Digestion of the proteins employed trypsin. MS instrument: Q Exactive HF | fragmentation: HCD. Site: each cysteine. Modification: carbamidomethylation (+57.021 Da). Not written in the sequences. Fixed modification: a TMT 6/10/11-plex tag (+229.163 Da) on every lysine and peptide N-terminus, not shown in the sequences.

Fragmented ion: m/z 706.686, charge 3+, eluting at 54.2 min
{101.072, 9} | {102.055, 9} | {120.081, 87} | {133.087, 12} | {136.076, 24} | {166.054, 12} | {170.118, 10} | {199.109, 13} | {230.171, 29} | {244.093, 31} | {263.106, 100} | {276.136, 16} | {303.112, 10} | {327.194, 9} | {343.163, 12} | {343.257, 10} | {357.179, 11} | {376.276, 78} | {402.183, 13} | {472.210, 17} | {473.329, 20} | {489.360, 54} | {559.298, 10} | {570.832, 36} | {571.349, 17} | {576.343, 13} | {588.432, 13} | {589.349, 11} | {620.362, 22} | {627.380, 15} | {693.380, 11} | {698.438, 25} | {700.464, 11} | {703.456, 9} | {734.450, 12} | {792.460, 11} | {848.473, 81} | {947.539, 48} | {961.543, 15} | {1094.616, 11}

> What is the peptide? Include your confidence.
#1 LYNLDVFQYELNNPM[Oxidation]	95%

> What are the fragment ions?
{"y1": 166.054, "y2": 263.106, "b1": 343.257, "b3": 620.362, "b5": 848.473, "b6": 947.539, "b7": 1094.616, "y2-64": 199.109, "internal FQ": 276.136, "internal NLD": 343.163, "internal ELN": 357.179, "Imm-Q": 101.072, "Imm-E": 102.055, "Imm-F": 120.081, "Imm-Y": 136.076, "cleaved tag": 230.171}

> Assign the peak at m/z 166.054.
m/z 166.054 corresponds to y1, i.e. the last residue (M), charge 1+.